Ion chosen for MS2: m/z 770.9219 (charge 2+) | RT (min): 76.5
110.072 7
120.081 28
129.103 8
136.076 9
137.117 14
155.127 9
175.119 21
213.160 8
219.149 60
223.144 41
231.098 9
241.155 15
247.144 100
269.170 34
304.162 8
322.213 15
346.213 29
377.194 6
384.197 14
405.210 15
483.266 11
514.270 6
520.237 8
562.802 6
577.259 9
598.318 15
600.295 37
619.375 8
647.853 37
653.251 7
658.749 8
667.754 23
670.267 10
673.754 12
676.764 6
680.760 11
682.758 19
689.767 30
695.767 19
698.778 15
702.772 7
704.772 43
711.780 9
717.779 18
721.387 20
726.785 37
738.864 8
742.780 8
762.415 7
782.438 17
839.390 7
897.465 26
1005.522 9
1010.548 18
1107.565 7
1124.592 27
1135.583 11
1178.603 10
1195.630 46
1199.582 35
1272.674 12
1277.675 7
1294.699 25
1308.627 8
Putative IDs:
1. VFVANLDYK(+8)VDNK(+8) (firm)
Modifications: a heavy SILAC label on K9 and a heavy SILAC label on K13 | Elemental formula: C58[13C]12H109N13[15N]4O21 | Intensity explained: 51% | Cleavages seen: 12 of 12 | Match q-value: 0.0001 | Protein match: FI21236p1 (rump, Q9VHC7) | Residues: 234-246 | Species: Drosophila melanogaster | Neutral mass: 1539.829 Da | Order not fixed by the main ion series: none
Ion assignments:
* 120.081 = immonium F
* 136.076 = immonium Y
* 137.117 = y1-H2O
* 155.127 = y1
* 219.149 = a2
* 247.144 = b2
* 269.170 = y2
* 346.213 = b3
* 384.197 = y3
* 483.266 = y4
* 514.270 = b5-NH3
* 562.802 = y9++
* 598.318 = y10++
* 619.375 = y5
* 647.853 = y11++
* 721.387 = y12++
* 762.415 = prec-NH3++
* 782.438 = y6
* 897.465 = y7
* 1010.548 = y8
* 1107.565 = y9-NH3
* 1124.592 = y9
* 1178.603 = y10-NH3
* 1195.630 = y10
* 1272.674 = b11
* 1277.675 = y11-NH3
* 1294.699 = y11

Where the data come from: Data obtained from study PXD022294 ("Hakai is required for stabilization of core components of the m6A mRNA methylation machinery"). Sample: Drosophila melanogaster. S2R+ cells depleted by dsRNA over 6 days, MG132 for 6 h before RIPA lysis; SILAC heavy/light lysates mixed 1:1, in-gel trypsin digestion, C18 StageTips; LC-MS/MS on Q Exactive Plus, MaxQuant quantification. Recorded for this sample: strain: S2R+; material: cells; silac mix: Hakai knockdown (heavy) vs lacZ control knockdown (light), forward. The peptides come from proteins digested with trypsin. Measured on Q Exactive Plus (HCD).